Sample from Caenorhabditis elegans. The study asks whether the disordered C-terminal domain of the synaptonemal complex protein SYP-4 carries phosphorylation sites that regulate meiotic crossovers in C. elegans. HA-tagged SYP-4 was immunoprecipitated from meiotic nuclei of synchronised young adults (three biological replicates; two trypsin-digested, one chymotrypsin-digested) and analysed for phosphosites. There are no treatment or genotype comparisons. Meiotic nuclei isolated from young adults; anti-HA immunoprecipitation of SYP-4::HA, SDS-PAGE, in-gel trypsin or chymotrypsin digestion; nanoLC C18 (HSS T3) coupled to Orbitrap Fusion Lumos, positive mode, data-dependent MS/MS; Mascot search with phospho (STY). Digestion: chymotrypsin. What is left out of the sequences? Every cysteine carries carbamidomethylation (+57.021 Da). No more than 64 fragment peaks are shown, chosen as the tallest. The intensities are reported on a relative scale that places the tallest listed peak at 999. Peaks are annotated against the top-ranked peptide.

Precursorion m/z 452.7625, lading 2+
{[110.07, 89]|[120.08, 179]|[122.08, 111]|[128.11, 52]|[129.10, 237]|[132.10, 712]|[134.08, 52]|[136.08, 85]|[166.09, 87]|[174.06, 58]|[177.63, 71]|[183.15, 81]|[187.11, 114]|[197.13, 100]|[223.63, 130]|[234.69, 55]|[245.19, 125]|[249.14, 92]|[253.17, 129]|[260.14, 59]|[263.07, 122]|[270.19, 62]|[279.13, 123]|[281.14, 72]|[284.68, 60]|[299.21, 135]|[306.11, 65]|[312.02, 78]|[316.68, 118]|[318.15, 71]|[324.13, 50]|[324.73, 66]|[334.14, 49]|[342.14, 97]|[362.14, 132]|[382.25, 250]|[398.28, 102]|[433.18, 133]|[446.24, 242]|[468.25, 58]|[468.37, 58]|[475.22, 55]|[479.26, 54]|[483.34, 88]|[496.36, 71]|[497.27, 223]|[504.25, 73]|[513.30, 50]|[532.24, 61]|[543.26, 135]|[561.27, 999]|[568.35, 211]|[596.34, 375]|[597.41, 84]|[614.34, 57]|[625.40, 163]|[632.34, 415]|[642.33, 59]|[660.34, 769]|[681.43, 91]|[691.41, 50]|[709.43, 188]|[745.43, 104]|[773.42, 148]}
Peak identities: 132.10 = y1 | 245.19 = y2 | 299.21 = b3 | 446.24 = b4 | 223.63 = b4²⁺ | 561.27 = b5 | 281.14 = b5²⁺ | 660.34 = b6 | 773.42 = b7 | 382.25 = b4-CH4SO | 497.27 = b5-CH4SO | 543.26 = b5-H2O | 596.34 = b6-CH4SO | 642.33 = b6-H2O | 709.43 = b7-CH4SO | 632.34 = a6 | 745.43 = a7 | 318.15 = internal GIM[+15.9949] | 362.14 = internal M[+15.9949]DV | 433.18 = internal GIM[+15.9949]D | 475.22 = internal IM[+15.9949]DV
Leading candidate: KGIM[+15.9949]DVLI - 99%
Calculated monoisotopic mass: 903.5099 Da; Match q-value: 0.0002; Neutral mass: 903.510 Da; Residues the ladder does not order: K1-I3